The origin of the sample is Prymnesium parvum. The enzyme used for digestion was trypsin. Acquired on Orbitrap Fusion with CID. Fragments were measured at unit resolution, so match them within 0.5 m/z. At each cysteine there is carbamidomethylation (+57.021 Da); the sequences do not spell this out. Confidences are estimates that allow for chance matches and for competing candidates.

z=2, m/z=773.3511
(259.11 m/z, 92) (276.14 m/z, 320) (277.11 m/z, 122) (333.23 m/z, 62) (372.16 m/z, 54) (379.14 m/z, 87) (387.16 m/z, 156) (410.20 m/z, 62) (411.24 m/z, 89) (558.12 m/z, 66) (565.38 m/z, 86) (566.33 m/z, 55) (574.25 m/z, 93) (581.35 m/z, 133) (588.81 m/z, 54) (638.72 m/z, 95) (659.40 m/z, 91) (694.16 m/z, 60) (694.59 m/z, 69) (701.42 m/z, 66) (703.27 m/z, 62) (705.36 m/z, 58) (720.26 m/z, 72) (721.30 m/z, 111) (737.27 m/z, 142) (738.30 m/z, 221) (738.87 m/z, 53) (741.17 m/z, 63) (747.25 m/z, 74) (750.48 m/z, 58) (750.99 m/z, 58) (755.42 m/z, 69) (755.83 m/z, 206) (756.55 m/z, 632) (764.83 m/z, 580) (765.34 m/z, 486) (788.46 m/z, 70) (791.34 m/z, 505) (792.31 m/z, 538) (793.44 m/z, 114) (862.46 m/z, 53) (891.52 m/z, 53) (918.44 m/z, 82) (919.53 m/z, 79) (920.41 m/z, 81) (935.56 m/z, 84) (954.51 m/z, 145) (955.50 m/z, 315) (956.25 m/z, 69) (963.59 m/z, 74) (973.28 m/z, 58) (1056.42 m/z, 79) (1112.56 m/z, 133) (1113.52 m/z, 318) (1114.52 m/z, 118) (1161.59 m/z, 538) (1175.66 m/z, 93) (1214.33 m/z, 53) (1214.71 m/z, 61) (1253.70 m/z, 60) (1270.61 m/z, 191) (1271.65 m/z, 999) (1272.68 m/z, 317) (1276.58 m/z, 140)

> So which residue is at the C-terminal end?
Lysine, K.

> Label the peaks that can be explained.
- y3, 379.14
- y4, 565.38
- y6, 791.34
- y7, 954.51
- y9, 1112.56
- y11, 1270.61
- b2, 276.14
- b3, 333.23
- b7, 755.42
- b2-NH3, 259.11
- b6-H2O, 574.25
- b7-H2O, 737.27
- b7-NH3, 738.30
- b9-H2O, 963.59
- p-NH3(2+), 765.34

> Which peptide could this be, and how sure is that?
FQGTGTYPEWTMK (prob. 0.99)

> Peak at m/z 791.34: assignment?
m/z 791.34, ion y6, the last 6 residues (PEWTMK), charge 1+.